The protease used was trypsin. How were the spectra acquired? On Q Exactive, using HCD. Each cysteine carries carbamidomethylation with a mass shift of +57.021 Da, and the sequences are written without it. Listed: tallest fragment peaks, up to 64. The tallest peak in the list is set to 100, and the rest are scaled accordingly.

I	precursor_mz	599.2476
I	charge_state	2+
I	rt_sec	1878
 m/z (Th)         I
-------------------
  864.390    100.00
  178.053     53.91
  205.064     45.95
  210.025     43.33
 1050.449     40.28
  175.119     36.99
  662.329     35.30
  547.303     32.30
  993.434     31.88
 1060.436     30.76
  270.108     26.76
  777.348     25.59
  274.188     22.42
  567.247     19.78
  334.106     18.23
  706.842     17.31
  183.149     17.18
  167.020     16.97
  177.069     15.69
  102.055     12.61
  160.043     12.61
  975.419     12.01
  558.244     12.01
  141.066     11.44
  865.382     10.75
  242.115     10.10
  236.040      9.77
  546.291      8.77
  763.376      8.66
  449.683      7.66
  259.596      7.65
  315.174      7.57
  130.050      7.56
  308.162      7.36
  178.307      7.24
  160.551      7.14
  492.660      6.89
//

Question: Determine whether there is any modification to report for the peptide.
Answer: Yes. On the peptide: oxidation on M1.

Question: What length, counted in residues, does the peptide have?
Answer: Peptide length = 10 residues.

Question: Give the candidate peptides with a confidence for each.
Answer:
- M[+15.9949]GESDDCIVR: near certain

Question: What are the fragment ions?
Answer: 102.055 [immonium E], 141.066 [b2-CH4SO], 175.119 [y1], 177.069 [a2], 205.064 [b2], 270.108 [b3-CH4SO], 274.188 [y2], 334.106 [b3], 547.303 [y4], 567.247 [precursor-CH4SO++], 662.329 [y5], 864.390 [y7], 975.419 [y8-H2O], 993.434 [y8], 1050.449 [y9]

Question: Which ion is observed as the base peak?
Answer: The signal at m/z 864.390 is annotated y7: the last 7 residues (SDDCIVR), charge 1+.